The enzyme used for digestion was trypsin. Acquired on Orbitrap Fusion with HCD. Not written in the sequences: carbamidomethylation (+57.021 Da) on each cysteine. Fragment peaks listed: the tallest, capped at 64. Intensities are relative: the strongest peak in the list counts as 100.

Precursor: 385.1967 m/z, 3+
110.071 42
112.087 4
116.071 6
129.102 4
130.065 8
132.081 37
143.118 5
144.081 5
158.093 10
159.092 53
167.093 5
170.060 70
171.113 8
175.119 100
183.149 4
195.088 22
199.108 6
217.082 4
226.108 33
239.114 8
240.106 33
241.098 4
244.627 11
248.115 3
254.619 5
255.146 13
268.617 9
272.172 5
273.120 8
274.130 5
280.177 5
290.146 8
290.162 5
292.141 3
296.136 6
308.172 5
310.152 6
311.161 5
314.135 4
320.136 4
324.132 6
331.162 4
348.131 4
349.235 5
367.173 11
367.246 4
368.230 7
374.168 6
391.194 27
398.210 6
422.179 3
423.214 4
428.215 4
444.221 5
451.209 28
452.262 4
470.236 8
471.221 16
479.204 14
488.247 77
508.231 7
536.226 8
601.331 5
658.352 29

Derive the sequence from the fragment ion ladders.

The precursor m/z of 385.1967 at charge 3+ translates to a neutral mass of 1152.568 Da.

Start at 19.018 (water plus a proton) and follow the y series from the C-terminus:
y1 175.119: +156.101 = R
y2 290.146: +115.027 = D
y3 391.194: +101.048 = T
y4 488.247: +97.053 = P
y5 601.331: +113.084 = L/I
y6 658.352: +57.021 = G
MH+ exceeds the last y ion by 495.22, corresponding to a gap, left open

These steps get as far as [gap 495.22]GLPTDR, leaving the gaps open. Any L could be I.

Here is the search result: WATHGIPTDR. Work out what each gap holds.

495.22 Da is WATH, whose residues add up to 495.223.
Its calculated mass is 1152.568 Da, and the precursor gives 1152.568.

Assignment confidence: firm, 99%
Peak assignments:
| m/z | ion |
|---|---|
| 110.071 | Imm-H |
| 112.087 | Imm-R-NH3 |
| 143.118 | internal GI-CO |
| 158.093 | y(1)-NH3 |
| 159.092 | Imm-W |
| 167.093 | internal HG-CO |
| 171.113 | internal GI |
| 175.119 | y(1) |
| 195.088 | internal HG |
| 199.108 | internal PT |
| 217.082 | internal TD |
| 239.114 | internal TH |
| 244.627 | y(4) 2+ |
| 273.120 | y(2)-NH3 |
| 290.146 | y(2) |
| 292.141 | internal ATH-H2O |
| 296.136 | internal THG |
| 308.172 | internal HGI |
| 310.152 | internal ATH |
| 314.135 | internal PTD |
| 367.173 | internal ATHG |
| 374.168 | y(3)-NH3 |
| 391.194 | y(3) |
| 398.210 | y(7) 2+ |
| 470.236 | y(4)-H2O |
| 471.221 | y(4)-NH3 |
| 488.247 | y(4) |
| 601.331 | y(5) |
| 658.352 | y(6) |